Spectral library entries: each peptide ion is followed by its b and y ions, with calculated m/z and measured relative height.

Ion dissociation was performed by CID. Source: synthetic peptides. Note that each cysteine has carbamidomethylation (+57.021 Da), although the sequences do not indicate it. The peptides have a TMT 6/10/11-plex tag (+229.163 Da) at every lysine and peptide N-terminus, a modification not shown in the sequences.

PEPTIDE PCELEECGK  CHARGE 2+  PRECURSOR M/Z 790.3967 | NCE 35
    376.276 -- 190 "y1"
    433.297 -- 300 "y2"
    487.254 -- 230 "b2"
    547.273 -- 10 "y7^2"
    593.328 -- 930 "y3"
    616.296 -- 1000 "b3"
    722.370 -- 900 "y4"
    729.380 -- 520 "b4"
    851.413 -- 680 "y5"
    858.423 -- 1000 "b5"
    964.497 -- 970 "y6"
    987.465 -- 830 "b6"
    1093.540 -- 240 "y7"
    1147.496 -- 250 "b7"
    1204.518 -- 170 "b8"
    1253.570 -- 160 "y8"

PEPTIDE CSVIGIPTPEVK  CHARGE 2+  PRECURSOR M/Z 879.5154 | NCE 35
    376.276 -- 120 "y1"
    390.201 -- 50 "b1"
    475.344 -- 110 "y2"
    477.233 -- 90 "b2"
    576.301 -- 220 "b3"
    689.385 -- 270 "b4"
    701.440 -- 320 "y4"
    746.407 -- 490 "b5"
    802.487 -- 50 "y5"
    859.491 -- 810 "b6"
    899.540 -- 1000 "y6"
    1012.624 -- 60 "y7"
    1057.591 -- 80 "b8"
    1069.646 -- 250 "y8"
    1182.729 -- 140 "y9"
    1281.798 -- 20 "y10"
    1283.687 -- 40 "b10"
    1368.830 -- 30 "y11"
    1382.755 -- 50 "b11"

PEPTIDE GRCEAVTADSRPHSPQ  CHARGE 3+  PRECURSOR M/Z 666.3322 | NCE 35
    244.129 -- 100 "y2"
    331.161 -- 30 "y3"
    366.687 -- 100 "b4^2"
    402.205 -- 50 "b5^2"
    404.707 -- 20 "y7^2"
    443.293 -- 10 "b2"
    451.739 -- 70 "b6^2"
    462.220 -- 10 "y8^2"
    502.263 -- 50 "b7^2"
    537.782 -- 50 "b8^2"
    548.263 -- 30 "y10^2"
    565.273 -- 70 "y5"
    595.295 -- 1000 "b9^2"
    597.797 -- 50 "y11^2"
    603.323 -- 30 "b3"
    633.315 -- 40 "y12^2"
    638.811 -- 40 "b10^2"
    716.862 -- 130 "b11^2"
    721.374 -- 10 "y6"
    732.366 -- 10 "b4"
    765.388 -- 20 "b12^2"
    803.403 -- 20 "b5"
    808.406 -- 390 "y7"
    833.918 -- 150 "b13^2"
    855.902 -- 40 "y15^2"
    877.434 -- 140 "b14^2"
    902.472 -- 30 "b6"
    923.433 -- 50 "y8"
    925.960 -- 10 "b15^2"
    994.470 -- 30 "y9"
    1095.518 -- 40 "y10"
    1189.583 -- 70 "b9"
    1265.623 -- 20 "y12"

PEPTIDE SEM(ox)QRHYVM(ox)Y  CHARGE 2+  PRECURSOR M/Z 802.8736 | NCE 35
    589.285 -- 500 "b7^2"
    638.819 -- 1000 "b8^2"
    712.337 -- 1000 "b9^2"
    721.339 -- 1000 "b4"
    728.307 -- 1000 "y5"

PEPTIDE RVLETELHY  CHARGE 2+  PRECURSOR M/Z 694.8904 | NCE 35
    319.140 -- 110 "y2"
    386.271 -- 20 "b1"
    432.224 -- 60 "y3"
    479.282 -- 120 "b6^2"
    535.824 -- 240 "b7^2"
    561.267 -- 10 "y4"
    598.424 -- 30 "b3"
    604.353 -- 1000 "b8^2"
    662.314 -- 120 "y5"
    727.466 -- 80 "b4"
    791.357 -- 10 "y6"
    828.514 -- 20 "b5"
    904.441 -- 10 "y7"
    957.557 -- 220 "b6"
    1003.509 -- 20 "y8"
    1070.641 -- 450 "b7"

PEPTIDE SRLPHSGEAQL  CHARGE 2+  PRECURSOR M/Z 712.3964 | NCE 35
    317.202 -- 10 "b1"
    410.753 -- 30 "b5^2"
    419.706 -- 20 "y8^2"
    454.269 -- 40 "b6^2"
    473.303 -- 90 "b2"
    482.780 -- 50 "b7^2"
    547.301 -- 450 "b8^2"
    582.820 -- 200 "b9^2"
    586.387 -- 90 "b3"
    604.294 -- 30 "y6"
    646.849 -- 1000 "b10^2"
    683.440 -- 20 "b4"
    741.353 -- 30 "y7"
    820.499 -- 120 "b5"
    838.405 -- 120 "y8"
    907.531 -- 20 "b6"
    951.489 -- 20 "y9"
    1093.595 -- 30 "b8"
    1107.591 -- 20 "y10"
    1164.632 -- 30 "b9"

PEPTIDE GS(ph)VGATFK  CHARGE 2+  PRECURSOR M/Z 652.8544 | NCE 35
    287.192 -- 140 "b1"
    348.218 -- 10 "y4^2"
    376.276 -- 520 "y1"
    426.263 -- 40 "y6^2"
    454.190 -- 250 "b2"
    523.344 -- 410 "y2"
    553.258 -- 80 "b3"
    610.280 -- 210 "b4"
    624.392 -- 480 "y3"
    681.317 -- 200 "b5"
    695.429 -- 210 "y4"
    752.450 -- 1000 "y5"
    782.365 -- 10 "b6"
    851.519 -- 900 "y6"
    929.433 -- 80 "b7"
    1018.517 -- 30 "y7"

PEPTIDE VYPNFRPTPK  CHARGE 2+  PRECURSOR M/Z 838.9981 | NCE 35
    329.239 -- 490 "b1"
    376.276 -- 100 "y1"
    414.269 -- 10 "y5^2"
    473.328 -- 450 "y2"
    487.803 -- 20 "y6^2"
    492.302 -- 600 "b2"
    503.787 -- 40 "b6^2"
    544.824 -- 10 "y7^2"
    574.376 -- 10 "y3"
    589.355 -- 40 "b3"
    593.351 -- 190 "y8^2"
    602.837 -- 50 "b8^2"
    651.364 -- 50 "b9^2"
    671.429 -- 400 "y4"
    674.882 -- 390 "y9^2"
    703.398 -- 70 "b4"
    827.530 -- 60 "y5"
    850.466 -- 50 "b5"
    974.598 -- 80 "y6"
    1006.567 -- 270 "b6"
    1088.641 -- 50 "y7"
    1103.620 -- 10 "b7"
    1185.694 -- 1000 "y8"
    1204.668 -- 120 "b8"
    1301.720 -- 20 "b9"
    1348.757 -- 660 "y9"

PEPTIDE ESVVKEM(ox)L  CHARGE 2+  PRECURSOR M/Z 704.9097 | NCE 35
    501.323 -- 400 "b5^2"
    565.845 -- 1000 "b6^2"
    639.362 -- 200 "b7^2"
    644.382 -- 200 "b4"

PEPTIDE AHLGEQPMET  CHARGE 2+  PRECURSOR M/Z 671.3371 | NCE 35
    433.240 -- 150 "b6^2"
    438.266 -- 40 "b2"
    477.201 -- 210 "y4"
    481.766 -- 160 "b7^2"
    547.287 -- 230 "b8^2"
    551.350 -- 40 "b3"
    605.260 -- 30 "y5"
    608.372 -- 20 "b4"
    611.808 -- 1000 "b9^2"
    737.414 -- 100 "b5"
    865.473 -- 550 "b6"
    904.408 -- 20 "y8"
    1093.566 -- 10 "b8"

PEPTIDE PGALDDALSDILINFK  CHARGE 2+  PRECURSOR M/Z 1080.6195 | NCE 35
    376.276 -- 90 "y1"
    384.244 -- 60 "b2"
    455.282 -- 160 "b3"
    523.344 -- 190 "y2"
    568.366 -- 120 "b4"
    637.387 -- 460 "y3"
    681.913 -- 30 "y10^2"
    683.393 -- 550 "b5"
    739.427 -- 20 "y11^2"
    750.471 -- 200 "y4"
    796.940 -- 30 "y12^2"
    798.419 -- 1000 "b6"
    863.555 -- 240 "y5"
    869.457 -- 240 "b7"
    889.001 -- 10 "y14^2"
    976.639 -- 600 "y6"
    982.541 -- 240 "b8"
    1069.573 -- 40 "b9"
    1091.666 -- 50 "y7"
    1178.698 -- 240 "y8"
    1184.600 -- 690 "b10"
    1291.782 -- 110 "y9"
    1297.684 -- 290 "b11"
    1362.819 -- 640 "y10"
    1410.768 -- 250 "b12"
    1477.846 -- 340 "y11"
    1523.852 -- 270 "b13"
    1592.873 -- 130 "y12"
    1637.895 -- 100 "b14"
    1705.957 -- 50 "y13"
    1776.995 -- 30 "y14"
    1784.963 -- 40 "b15"
    1834.016 -- 10 "y15"

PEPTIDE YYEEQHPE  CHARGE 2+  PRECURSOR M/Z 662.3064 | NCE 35
    245.113 -- 470 "y2"
    382.172 -- 70 "y3"
    393.234 -- 40 "b1"
    510.231 -- 110 "y4"
    540.253 -- 1000 "b6^2"
    556.297 -- 50 "b2"
    588.780 -- 130 "b7^2"
    639.273 -- 130 "y5"
    685.339 -- 160 "b3"
    768.316 -- 10 "y6"
    814.382 -- 370 "b4"
    931.379 -- 30 "y7"
    942.441 -- 840 "b5"
    1079.500 -- 930 "b6"

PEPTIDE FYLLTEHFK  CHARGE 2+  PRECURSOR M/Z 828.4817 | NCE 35
    376.276 -- 670 "y1"
    377.239 -- 540 "b1"
    395.226 -- 40 "y4^2"
    445.750 -- 560 "y5^2"
    502.292 -- 30 "y6^2"
    523.344 -- 720 "y2"
    540.302 -- 630 "b2"
    558.834 -- 60 "y7^2"
    567.313 -- 150 "b7^2"
    640.366 -- 340 "y8^2"
    653.386 -- 880 "b3"
    660.403 -- 1000 "y3"
    766.470 -- 990 "b4"
    789.446 -- 440 "y4"
    867.518 -- 380 "b5"
    890.493 -- 910 "y5"
    996.560 -- 610 "b6"
    1003.577 -- 680 "y6"
    1116.661 -- 450 "y7"
    1133.619 -- 360 "b7"
    1279.725 -- 400 "y8"
    1280.688 -- 490 "b8"

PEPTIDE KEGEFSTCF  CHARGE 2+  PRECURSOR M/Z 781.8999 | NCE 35
    326.117 -- 220 "y2"
    427.165 -- 70 "y3"
    451.771 -- 690 "b4^2"
    514.197 -- 40 "y4"
    525.305 -- 470 "b5^2"
    568.821 -- 610 "b6^2"
    587.428 -- 250 "b1"
    619.345 -- 670 "b7^2"
    661.265 -- 70 "y5"
    699.360 -- 1000 "b8^2"
    716.471 -- 290 "b2"
    847.329 -- 40 "y7"
    902.535 -- 350 "b4"
    976.372 -- 50 "y8"
    1049.603 -- 300 "b5"
    1136.635 -- 250 "b6"
    1237.683 -- 210 "b7"